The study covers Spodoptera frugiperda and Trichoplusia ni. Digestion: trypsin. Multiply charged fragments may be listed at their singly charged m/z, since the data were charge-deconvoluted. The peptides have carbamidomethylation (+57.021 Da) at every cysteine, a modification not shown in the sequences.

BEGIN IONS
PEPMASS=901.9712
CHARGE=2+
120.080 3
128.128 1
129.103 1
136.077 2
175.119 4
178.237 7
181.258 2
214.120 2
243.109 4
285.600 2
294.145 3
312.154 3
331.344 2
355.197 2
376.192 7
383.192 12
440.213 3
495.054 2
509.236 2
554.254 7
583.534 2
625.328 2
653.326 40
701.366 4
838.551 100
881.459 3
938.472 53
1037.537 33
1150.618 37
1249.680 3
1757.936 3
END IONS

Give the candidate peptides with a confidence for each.
1) [Gln->pyro-Glu]-QTVAGNVLVGSYAALSNR [0.99]

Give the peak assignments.
  136.077 immonium Y
  175.119 y1
  214.120 internal-NV
  243.109 internal-AGN
  294.145 b3-H2O
  312.154 b3
  355.197 a4
  376.192 y3
  383.192 b4
  440.213 b5
  554.254 b6
  625.328 a7
  653.326 b7
  938.472 y9
  1037.537 y10
  1150.618 y11
  1249.680 y12

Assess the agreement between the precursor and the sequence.
The theoretical m/z is 901.9734, which gives an error of -2.4 ppm.

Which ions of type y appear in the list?
y1, y3, y9, y10, y11 and y12.

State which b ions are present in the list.
b3, b4, b5, b6 and b7.